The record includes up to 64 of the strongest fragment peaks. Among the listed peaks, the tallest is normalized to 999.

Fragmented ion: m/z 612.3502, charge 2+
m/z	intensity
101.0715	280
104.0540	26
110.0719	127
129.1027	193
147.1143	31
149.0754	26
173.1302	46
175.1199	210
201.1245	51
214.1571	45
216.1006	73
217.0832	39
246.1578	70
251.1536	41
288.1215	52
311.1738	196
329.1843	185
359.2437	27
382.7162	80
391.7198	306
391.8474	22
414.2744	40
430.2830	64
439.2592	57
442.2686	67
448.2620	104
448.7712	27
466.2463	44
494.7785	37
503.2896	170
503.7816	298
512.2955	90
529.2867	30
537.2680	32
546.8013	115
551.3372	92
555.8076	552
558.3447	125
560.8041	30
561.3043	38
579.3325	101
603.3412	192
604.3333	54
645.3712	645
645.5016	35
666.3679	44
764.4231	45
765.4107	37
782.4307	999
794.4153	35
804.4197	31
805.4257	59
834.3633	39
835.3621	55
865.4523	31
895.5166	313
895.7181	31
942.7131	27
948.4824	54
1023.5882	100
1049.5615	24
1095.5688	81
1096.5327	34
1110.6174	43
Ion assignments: 175.1199: y(1)+ +R, 246.1578: y(2)+ +A, 359.2437: y(3)+ +I, 430.2830: y(4)+ +A, 558.3447: y(5)+ +Q, 645.3712: y(6)+ +S, 782.4307: y(7)+ +H, 391.7198: y(7)++, 895.5166: y(8)+ +I, 448.2620: y(8)++, 1023.5882: y(9)+ +Q, 512.2955: y(9)++, 1110.6174: y(10)+ +S, 555.8076: y(10)++, 201.1245: b(2)+ +IS, 329.1843: b(3)+ +Q, 442.2686: b(4)+ +I, 579.3325: b(5)+ +H, 666.3679: b(6)+ +S, 794.4153: b(7)+ +Q, 865.4523: b(8)+ +A, 764.4231: y(7)-H2O+, 765.4107: y(7)-NH3+, 382.7162: y(7)-H2O++, 439.2592: y(8)-H2O++, 503.2896: y(9)-H2O++, 503.7816: y(9)-NH3++, 546.8013: y(10)-H2O++, 311.1738: b(3)-H2O+, 173.1302: a(2)+, 414.2744: a(4)+, 551.3372: a(5)+, 603.3412: parent-H2O++, 216.1006: int SQ, 251.1536: int IH, 466.2463: int SQIH, 101.0715: Imm-Q, 110.0719: Imm-H
Candidate: ISQIHSQAIAR (confidence 0.99)
Modified residues: none | Elemental formula: C52H90N18O16 | Precursor error: +6.2 ppm | Bonds covered: 10 of 10 | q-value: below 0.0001 | Protein: DNA-directed RNA polymerase (DEACI_0248, A0A8S0XCY8) | Position in protein: 230-240 | Protein's organism: Acididesulfobacillus acetoxydans | Observed mass: 1222.686 Da

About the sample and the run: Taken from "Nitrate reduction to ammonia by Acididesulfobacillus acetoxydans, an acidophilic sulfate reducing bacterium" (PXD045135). The sample analysed here came from Acididesulfobacillus acetoxydans. Recorded for this sample: strain: DSM 29876; material: cells; medium: anoxic basal medium with glycerol and yeast extract; time: mid-exponential phase; treatment: nitrate as electron acceptor (20 mM nitrate). Enzyme used for proteolysis: trypsin. Fragmentation by HCD; spectra measured on Orbitrap Exploris 480.